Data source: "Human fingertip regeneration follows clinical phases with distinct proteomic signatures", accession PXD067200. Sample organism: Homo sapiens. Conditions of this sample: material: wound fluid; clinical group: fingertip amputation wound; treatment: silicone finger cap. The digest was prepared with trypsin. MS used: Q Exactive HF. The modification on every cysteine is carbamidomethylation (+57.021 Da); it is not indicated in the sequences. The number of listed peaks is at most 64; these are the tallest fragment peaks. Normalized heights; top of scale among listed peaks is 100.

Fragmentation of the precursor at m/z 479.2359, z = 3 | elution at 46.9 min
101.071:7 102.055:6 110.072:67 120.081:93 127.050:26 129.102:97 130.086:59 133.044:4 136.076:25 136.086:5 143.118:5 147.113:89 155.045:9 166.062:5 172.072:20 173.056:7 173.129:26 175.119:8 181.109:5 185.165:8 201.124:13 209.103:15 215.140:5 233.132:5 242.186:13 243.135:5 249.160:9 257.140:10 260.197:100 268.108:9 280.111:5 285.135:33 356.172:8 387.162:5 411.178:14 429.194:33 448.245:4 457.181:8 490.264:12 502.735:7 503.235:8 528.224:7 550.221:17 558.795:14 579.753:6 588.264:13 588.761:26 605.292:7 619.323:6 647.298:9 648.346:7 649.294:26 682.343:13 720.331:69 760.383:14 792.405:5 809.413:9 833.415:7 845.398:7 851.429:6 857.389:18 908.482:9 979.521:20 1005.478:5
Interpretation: GN(deam)FHAVYRDDLK
P(correct): 90%
Other contenders: none found
PTMs: deamidation on N2
Formula: C64H94N18O20
Calculated mass: 1434.6892 Da
Precursor mass error: -2.3 ppm
Intensity explained: 62%
Bonds covered: 7 of 11
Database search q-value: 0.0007
Order taken from the database: G1-N2, Y7-D10
Peak identities: imm H at 110.072 | imm F at 120.081 | y1-H2O at 129.102 | y1-NH3 at 130.086 | imm Y at 136.076 | y1 at 147.113 | b2-H2O at 155.045 | b2 at 173.056 | HA-CO internal at 181.109 | HA internal at 209.103 | y2-H2O at 242.186 | FH-CO internal at 257.140 | y2 at 260.197 | FH internal at 285.135 | FHA internal at 356.172 | b7-NH3 2+ at 387.162 | b4 at 457.181 | y8 2+ at 490.264 | b5 at 528.224 | y9 2+ at 558.795 | b10-H2O 2+ at 579.753 | b10 2+ at 588.761 | y6 at 809.413 | y7 at 908.482 | y8 at 979.521